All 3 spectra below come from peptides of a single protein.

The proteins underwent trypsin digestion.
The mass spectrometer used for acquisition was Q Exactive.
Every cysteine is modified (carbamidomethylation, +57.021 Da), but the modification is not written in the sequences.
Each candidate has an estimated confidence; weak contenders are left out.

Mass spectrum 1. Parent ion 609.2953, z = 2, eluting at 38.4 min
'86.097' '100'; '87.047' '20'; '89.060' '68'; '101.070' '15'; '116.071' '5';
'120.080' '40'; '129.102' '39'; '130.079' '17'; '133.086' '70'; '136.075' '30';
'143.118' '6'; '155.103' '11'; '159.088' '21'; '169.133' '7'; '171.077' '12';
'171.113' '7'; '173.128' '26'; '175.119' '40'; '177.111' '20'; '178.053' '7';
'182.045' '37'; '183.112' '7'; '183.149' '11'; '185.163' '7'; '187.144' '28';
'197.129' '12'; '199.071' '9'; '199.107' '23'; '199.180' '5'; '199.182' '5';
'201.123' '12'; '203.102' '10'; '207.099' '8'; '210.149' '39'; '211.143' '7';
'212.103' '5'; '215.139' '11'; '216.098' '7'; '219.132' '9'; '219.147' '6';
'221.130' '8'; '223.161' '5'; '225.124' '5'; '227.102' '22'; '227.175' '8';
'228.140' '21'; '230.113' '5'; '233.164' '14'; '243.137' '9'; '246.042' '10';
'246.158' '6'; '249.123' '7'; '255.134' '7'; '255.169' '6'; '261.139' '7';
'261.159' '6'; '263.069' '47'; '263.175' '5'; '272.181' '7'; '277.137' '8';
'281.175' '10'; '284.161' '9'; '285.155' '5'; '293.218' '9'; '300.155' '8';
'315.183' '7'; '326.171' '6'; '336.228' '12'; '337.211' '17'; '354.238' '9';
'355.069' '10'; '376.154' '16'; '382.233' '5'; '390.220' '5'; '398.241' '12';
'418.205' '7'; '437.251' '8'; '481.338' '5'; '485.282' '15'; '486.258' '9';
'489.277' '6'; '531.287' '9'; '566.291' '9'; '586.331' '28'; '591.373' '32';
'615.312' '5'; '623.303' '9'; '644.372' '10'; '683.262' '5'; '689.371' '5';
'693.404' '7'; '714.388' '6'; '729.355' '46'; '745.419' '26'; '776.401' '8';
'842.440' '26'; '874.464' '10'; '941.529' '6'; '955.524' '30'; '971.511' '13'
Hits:
#1 DM(ox)LLYEVYR - 99%
Annotated peaks:
86.097: imm(L/I)
263.069: b2+
729.355: y5+
175.119: y1+
136.075: imm(Y)
955.524: y7+
842.440: y6+
376.154: b3+
566.291: y4+
199.071: b2-CH4SO+
437.251: y3+

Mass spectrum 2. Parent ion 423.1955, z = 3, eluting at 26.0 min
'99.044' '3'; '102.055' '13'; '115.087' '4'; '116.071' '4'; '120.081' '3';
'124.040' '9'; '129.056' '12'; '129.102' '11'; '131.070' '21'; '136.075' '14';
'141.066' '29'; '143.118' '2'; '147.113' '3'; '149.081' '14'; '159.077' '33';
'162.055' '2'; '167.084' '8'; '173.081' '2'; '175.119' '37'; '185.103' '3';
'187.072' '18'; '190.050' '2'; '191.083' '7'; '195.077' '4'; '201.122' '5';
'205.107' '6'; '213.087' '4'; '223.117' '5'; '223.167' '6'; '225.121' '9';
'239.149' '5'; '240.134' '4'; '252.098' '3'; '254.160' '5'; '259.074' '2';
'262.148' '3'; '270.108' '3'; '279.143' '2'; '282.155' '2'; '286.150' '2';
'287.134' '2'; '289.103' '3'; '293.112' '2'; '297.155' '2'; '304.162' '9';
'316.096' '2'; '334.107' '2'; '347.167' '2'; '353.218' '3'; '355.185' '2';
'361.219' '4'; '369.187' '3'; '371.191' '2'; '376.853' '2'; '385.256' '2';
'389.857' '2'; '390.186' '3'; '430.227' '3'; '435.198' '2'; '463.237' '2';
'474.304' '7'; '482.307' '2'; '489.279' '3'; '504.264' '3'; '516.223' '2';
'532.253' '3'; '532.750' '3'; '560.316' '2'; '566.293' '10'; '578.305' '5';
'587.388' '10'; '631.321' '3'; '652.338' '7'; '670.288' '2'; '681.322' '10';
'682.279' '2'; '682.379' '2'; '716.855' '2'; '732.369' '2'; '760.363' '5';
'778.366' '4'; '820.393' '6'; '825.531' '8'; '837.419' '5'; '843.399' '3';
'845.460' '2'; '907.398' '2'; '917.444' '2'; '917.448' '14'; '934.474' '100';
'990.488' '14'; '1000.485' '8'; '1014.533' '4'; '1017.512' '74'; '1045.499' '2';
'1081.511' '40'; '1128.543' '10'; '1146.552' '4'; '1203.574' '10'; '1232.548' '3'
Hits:
#1 GEM(ox)PRDVYER - 99%
Annotated peaks:
934.474: y7+
1017.512: y8-CH4SO+
1081.511: y8+
175.119: y1+
159.077: a2+
187.072: b2+
917.448: y7-NH3+
136.075: imm(Y)
102.055: imm(E)
566.293: y4+
681.322: y5+
304.162: y2+
820.393: y6-NH3+
254.160: internal-PR
760.363: internal-PRDVYE
837.419: y6+
1146.552: y9-CH4SO+
270.108: b3-CH4SO+
532.750: y8-NH3++
369.187: internal-PRD
532.253: y8-H2O++
631.321: internal-PRDVY
286.150: y2-H2O+
516.223: internal-M(ox)PRD
334.107: b3+
287.134: y2-NH3+
293.112: internal-YE
316.096: b3-H2O+

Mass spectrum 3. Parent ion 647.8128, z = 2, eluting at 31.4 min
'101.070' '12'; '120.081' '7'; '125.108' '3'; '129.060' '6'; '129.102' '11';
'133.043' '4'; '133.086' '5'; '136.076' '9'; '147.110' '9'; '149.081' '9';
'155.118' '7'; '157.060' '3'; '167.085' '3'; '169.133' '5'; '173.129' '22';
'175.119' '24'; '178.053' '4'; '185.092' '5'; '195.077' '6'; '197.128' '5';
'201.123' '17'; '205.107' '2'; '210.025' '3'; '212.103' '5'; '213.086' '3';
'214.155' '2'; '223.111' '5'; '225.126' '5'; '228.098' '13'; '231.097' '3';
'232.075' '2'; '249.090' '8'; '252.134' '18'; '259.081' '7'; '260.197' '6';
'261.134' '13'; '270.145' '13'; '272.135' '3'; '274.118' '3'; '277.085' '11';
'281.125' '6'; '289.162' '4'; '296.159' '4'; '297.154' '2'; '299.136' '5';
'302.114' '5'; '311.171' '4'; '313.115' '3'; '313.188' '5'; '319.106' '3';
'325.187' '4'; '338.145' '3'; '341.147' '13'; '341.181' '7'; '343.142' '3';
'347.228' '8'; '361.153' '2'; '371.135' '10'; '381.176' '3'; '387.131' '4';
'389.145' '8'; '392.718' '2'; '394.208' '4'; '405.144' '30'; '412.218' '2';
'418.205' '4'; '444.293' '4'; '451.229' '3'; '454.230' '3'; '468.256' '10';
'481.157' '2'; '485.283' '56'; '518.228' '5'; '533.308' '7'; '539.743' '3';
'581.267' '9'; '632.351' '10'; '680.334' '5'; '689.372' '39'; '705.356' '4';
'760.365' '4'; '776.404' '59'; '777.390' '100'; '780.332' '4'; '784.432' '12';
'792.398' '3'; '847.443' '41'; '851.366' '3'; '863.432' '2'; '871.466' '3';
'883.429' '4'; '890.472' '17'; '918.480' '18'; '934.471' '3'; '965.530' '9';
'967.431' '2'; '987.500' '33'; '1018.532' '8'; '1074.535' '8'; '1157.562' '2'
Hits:
#1 M(ox)EQLPVYNER - 85%
Annotated peaks:
777.390: y6+
405.144: b3+
175.119: y1+
890.472: y7+
341.147: b3-CH4SO+
101.070: imm(Q)
277.085: b2+
136.076: imm(Y)
581.267: y4+
249.090: a2+
1018.532: y8+
518.228: b4+
680.334: y5+
760.365: y6-NH3+
418.205: y3+
387.131: b3-H2O+
213.086: b2-CH4SO+
454.230: b4-CH4SO+

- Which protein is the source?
  Uncharacterized protein (LOC112282460, A9TM36, Physcomitrium patens).

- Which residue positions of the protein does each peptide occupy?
  GEMPRDVYER (60-69), DMLLYEVYR (301-309), MEQLPVYNER (492-501).

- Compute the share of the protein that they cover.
  A total of 29 of 630 residues (5%).